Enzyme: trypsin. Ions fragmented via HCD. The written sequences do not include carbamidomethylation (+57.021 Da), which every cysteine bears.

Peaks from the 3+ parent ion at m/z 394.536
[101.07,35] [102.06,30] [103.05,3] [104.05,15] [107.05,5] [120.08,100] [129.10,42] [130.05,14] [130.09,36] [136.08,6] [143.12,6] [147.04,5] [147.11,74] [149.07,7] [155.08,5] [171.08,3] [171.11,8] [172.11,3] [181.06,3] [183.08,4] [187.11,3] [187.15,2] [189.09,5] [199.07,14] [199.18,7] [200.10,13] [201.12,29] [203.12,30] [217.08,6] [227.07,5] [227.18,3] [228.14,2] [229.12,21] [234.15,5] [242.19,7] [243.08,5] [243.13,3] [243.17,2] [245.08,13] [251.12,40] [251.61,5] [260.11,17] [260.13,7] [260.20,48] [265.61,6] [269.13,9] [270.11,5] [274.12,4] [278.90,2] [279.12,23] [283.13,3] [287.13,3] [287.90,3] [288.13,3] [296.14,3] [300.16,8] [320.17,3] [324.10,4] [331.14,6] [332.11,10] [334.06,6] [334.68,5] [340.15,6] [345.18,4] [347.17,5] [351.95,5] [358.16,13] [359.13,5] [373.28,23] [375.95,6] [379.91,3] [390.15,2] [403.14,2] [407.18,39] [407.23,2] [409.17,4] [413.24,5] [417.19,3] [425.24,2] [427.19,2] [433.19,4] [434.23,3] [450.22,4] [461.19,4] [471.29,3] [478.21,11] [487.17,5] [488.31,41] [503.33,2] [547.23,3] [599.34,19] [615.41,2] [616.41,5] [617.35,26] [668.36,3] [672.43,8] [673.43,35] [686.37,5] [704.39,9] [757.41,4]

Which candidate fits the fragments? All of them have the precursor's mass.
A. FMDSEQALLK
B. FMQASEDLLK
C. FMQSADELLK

B fits best. Counting the matched b and y ions gives 5 for A, 10 for B and 7 for C.

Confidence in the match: 0.99
Peak identities:
101.07 → imm. Q
102.06 → imm. E
104.05 → imm. M
120.08 → imm. F
129.10 → y1-H2O+
130.09 → y1-NH3+
147.11 → y1+
172.11 → internal QA-CO
187.15 → y3++
189.09 → internal SE-CO
199.07 → internal SE-H2O
199.18 → internal LL-CO
200.10 → internal QA
201.12 → internal DL-CO
217.08 → internal SE
227.07 → internal ED-H2O
227.18 → internal LL
229.12 → internal DL
242.19 → y2-H2O+
243.17 → y2-NH3+
245.08 → internal ED
251.12 → a2+
260.11 → internal MQ
260.20 → y2+
269.13 → internal QAS-H2O
279.12 → b2+
287.13 → internal QAS
331.14 → internal MQA
332.11 → internal SED
340.15 → internal EDL-H2O
358.16 → internal EDL
373.28 → y3+
390.15 → b3-NH3+
407.18 → b3+
450.22 → a4+
461.19 → b4-NH3+
471.29 → y4-NH3+
478.21 → b4+
488.31 → y4+
599.34 → y5-H2O+
617.35 → y5+
686.37 → y6-H2O+
704.39 → y6+
757.41 → y7-H2O+